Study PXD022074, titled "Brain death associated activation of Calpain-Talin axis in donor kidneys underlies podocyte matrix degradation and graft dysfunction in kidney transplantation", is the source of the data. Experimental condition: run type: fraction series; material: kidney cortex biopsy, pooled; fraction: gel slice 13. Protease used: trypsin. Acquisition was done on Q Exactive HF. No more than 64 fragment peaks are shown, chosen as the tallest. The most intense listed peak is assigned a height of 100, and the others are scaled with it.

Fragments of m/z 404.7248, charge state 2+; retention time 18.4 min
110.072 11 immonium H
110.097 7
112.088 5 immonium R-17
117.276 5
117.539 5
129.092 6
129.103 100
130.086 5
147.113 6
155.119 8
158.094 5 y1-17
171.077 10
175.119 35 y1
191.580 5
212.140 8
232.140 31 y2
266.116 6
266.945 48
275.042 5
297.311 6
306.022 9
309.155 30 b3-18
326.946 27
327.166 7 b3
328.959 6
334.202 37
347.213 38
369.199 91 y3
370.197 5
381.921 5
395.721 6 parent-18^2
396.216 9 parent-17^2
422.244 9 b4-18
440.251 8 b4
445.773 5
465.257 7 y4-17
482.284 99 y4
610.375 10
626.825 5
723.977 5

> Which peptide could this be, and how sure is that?
TPQIHGR
Assignment confidence: 0.90

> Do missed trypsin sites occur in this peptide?
Count: 0.